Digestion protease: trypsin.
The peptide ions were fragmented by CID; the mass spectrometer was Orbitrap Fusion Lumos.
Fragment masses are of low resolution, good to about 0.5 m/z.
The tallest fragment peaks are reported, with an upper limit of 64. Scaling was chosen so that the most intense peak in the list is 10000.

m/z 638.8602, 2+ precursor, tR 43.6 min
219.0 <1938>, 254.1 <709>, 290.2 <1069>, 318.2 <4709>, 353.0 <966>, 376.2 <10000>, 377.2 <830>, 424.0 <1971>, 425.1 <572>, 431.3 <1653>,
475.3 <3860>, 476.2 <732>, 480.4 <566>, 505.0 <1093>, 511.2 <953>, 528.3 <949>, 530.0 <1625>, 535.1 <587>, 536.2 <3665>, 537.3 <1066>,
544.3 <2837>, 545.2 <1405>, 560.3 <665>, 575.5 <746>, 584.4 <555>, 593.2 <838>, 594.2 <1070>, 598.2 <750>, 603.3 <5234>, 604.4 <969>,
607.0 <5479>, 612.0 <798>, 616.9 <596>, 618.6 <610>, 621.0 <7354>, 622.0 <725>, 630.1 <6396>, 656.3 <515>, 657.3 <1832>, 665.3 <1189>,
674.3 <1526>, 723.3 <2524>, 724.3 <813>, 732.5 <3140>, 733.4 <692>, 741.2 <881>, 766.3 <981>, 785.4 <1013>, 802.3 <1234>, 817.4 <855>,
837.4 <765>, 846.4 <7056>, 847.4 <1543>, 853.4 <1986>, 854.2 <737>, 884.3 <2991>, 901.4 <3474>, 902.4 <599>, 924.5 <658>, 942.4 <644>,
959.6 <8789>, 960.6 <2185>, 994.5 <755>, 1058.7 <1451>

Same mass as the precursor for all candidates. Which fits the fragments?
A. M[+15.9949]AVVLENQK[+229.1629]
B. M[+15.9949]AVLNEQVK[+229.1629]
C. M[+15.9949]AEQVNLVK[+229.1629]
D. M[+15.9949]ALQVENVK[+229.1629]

B - M[+15.9949]AVLNEQVK[+229.1629]. Matched b and y ions stand at 9 for A, 17 for B, 9 for C and 8 for D.

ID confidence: confident
Peak labels:
376.2  y1
959.6  y6
846.4  y5
630.1  parent-18^2
603.3  y3
318.2  b3
475.3  y2
901.4  b8
732.5  y4
884.3  b8-17
960.6  y6 iso1
219.0  b2
657.3  b6-17
431.3  b4
530.0  y7^2
847.4  y5 iso1
674.3  b6
1058.7  y7
802.3  b7
290.2  a3
785.4  b7-17
604.4  y3 iso1
528.3  b5-17
377.2  y1 iso1
476.2  y2 iso1
733.4  y4 iso1
942.4  y6-17
902.4  b8 iso1
480.4  y6^2
656.3  b6-18